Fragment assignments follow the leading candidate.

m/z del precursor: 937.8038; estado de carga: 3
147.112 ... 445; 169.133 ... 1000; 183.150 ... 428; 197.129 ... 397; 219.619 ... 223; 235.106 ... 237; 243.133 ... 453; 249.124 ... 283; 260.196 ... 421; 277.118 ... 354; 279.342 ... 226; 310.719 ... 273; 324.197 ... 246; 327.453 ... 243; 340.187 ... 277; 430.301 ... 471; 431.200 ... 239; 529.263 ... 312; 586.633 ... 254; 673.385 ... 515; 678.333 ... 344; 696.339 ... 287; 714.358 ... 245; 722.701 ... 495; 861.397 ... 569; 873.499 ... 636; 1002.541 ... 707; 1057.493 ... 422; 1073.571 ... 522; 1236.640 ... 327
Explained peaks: y1 147.112, y2 260.196, y4 430.301, y6 673.385, y8 873.499, y9 1002.541, y10 1073.571, y11 1236.640, b3 340.187, b7 714.358, b8 861.397, a2 183.150, int PV-CO 169.133, int PV 197.129, int YA 235.106, int IE 243.133, int EF-CO 249.124, int EF 277.118
Best hit: PIETSSVM(+15.99)PVIEFEYAESINEGLLK - 0.90
Modifications: oxidation on M8
Elemental formula: C126H199N27O43S
Monoisotopic mass: 2810.3936 Da
Matched intensity: 70%
From protein: Ribosome-releasing factor 2, mitochondrial (GFM2, Q969S9)
Location: 597-621

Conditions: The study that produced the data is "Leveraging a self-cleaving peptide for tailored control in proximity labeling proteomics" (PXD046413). The sample under study is from Homo sapiens. Enzyme used for proteolysis: trypsin. The data come from Q Exactive HF. Fragments with a clear isotope pattern were recalculated as singly charged ions.